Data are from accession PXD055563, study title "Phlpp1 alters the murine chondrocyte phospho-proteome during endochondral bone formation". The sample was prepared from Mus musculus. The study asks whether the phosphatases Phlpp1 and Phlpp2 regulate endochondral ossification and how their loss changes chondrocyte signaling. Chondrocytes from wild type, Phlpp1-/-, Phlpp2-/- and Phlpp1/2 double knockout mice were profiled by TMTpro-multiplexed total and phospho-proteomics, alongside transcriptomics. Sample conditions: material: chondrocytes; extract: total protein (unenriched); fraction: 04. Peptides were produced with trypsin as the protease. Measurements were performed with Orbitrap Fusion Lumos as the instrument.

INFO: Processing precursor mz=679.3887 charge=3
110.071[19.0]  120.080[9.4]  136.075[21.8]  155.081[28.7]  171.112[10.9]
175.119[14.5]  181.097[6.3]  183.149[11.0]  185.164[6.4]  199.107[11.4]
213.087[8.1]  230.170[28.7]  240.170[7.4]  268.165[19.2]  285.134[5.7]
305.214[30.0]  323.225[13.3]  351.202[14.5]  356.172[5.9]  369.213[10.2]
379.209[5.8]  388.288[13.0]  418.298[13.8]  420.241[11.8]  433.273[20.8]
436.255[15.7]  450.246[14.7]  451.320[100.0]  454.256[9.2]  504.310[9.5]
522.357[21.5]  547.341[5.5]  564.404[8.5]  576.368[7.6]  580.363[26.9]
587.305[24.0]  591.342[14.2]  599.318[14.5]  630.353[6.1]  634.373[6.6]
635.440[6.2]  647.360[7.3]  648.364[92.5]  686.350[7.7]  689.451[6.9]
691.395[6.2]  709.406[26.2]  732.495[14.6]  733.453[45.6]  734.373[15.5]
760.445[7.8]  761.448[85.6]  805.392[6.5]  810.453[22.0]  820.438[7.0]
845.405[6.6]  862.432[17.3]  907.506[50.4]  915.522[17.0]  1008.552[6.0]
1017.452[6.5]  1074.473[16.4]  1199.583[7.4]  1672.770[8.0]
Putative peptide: (tmtpro)-QASGIPGLTPTEEK(tmtpro)
How sure: 0.99
Mods: a TMTpro tag on the N-terminus and a TMTpro tag on K14
Molecular formula: C77[13C]14H152N18[15N]4O29
Theoretical neutral mass: 2035.1447 Da
Precursor mass error: -0.2 ppm
Backbone bonds with an ion: 12 of 13
Protein match: Cytochrome P450 20A1 (Cyp20a1, Q8BKE6)
Position in protein: 28-41
Precursor neutral mass: 2035.144 Da
Assignments: int PG at 155.081, int GI at 171.112, int TP-H2O at 181.097, int TP at 199.107, int GIP at 268.165, tag ion at 305.214, int PGLT at 369.213, b1 at 433.273, y1 at 451.320, y5(2+) at 454.256, b2 at 504.310, y2 at 580.363, b3 at 591.342, b4-H2O at 630.353, b4 at 648.364, y3-H2O at 691.395, y3 at 709.406, a5 at 733.453, b5 at 761.448, y4 at 810.453, y5 at 907.506, b7 at 915.522, y6 at 1008.552
Another precursor seems to contribute: (tmtpro)-MYSTDDGVQFHAFGR, 3+, precursor 678.99. Ions: y1 at 175.119, y3 at 379.209, y4 at 450.246, y5 at 587.305, b2 at 599.318, b3 at 686.350, y6 at 734.373, y7 at 862.432, b6 at 1017.452, b7 at 1074.473